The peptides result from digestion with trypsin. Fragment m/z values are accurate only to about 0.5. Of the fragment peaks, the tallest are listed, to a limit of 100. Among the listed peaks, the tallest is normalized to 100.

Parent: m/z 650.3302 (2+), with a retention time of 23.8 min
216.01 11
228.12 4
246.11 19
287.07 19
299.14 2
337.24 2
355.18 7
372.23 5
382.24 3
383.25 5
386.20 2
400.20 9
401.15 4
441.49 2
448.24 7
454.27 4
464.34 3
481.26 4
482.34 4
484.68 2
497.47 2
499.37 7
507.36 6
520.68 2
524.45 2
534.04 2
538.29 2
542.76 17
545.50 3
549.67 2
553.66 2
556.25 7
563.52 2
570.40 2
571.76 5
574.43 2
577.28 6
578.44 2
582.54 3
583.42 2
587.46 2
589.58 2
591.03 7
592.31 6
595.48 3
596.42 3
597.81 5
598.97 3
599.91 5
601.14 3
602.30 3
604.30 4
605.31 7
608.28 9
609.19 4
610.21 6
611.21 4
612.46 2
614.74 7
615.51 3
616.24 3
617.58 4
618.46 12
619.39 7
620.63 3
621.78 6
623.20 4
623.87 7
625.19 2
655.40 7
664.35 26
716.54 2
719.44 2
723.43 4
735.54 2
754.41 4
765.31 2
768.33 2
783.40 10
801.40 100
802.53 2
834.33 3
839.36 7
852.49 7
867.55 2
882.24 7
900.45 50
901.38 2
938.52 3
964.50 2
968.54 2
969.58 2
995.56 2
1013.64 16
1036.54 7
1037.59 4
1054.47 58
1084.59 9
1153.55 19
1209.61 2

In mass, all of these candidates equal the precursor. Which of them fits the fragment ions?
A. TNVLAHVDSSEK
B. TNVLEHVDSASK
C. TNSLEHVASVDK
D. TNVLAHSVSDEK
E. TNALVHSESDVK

Choose E, TNALVHSESDVK. Matching b and y ions: 11 for A, 11 for B, 11 for C, 11 for D and 20 for E.

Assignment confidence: 99%
Annotation:
y2: 246.11
y4: 448.24
y5: 577.28
y6: 664.35
y7: 801.40
y8: 900.45
y9: 1013.64
y10: 1084.59
y10^2+: 542.76
b2: 216.01
b3: 287.07
b4: 400.20
b5: 499.37
b7: 723.43
b8: 852.49
b10: 1054.47
b11: 1153.55
y2-18: 228.12
y7-18: 783.40
y9-18: 995.56
b4-18: 382.24
b4-17: 383.25
b5-18: 481.26
b6-18: 618.46
b8-18: 834.33
b10-18: 1036.54
a4: 372.23
a6: 608.28
y5 iso1: 578.44
y7 iso1: 802.53
y8 iso1: 901.38